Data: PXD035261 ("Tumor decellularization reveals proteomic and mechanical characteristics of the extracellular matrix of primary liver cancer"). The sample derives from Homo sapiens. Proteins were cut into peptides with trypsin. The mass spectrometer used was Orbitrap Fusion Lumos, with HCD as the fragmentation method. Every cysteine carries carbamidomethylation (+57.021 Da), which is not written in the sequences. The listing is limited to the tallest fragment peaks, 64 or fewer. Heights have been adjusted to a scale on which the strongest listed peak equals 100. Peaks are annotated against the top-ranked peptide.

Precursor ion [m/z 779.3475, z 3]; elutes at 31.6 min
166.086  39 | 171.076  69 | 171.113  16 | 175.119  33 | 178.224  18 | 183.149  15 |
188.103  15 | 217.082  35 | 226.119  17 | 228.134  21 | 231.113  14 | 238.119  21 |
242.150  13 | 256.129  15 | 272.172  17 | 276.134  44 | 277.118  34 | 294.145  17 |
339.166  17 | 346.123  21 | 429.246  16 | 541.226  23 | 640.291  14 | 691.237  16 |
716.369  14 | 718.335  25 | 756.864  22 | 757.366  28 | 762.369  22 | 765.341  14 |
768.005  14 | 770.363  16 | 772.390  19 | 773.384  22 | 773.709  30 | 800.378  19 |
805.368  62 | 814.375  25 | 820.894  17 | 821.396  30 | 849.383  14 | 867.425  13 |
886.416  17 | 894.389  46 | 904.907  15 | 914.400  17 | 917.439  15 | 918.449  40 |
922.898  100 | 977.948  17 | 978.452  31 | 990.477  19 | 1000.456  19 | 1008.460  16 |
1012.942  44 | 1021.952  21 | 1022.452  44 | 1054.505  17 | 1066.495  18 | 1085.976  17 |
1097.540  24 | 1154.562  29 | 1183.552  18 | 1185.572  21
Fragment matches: 166.086 = y1, 294.145 = y2, 217.082 = b2, 346.123 = b3, 691.237 = b6, 814.375 = b14^2, 894.389 = b15^2, 922.898 = b16^2, 1021.952 = b18^2, 1085.976 = b19^2, 276.134 = y2-H2O, 277.118 = y2-NH3, 805.368 = b14-H2O^2, 1012.942 = b18-H2O^2, 238.119 = internal GPT-H2O, 256.129 = internal GPT, 1022.452 = b18^2+i
Shortlist:
  TDEANCPTKRPEEVCGPTQF (90%)
Molecular formula: C96H150N28O36S2; Theoretical neutral mass: 2335.0209 Da; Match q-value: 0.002; Source protein: Basement membrane-specific heparan sulfate proteoglycan core protein (HSPG2, P98160); Protein positions: 354-373; Precursor neutral mass: 2335.021 Da; Peptide ends: one end was not made by the enzyme; Residues the ladder does not order: T1-D2, A4-C6, P7-V14, P17-T18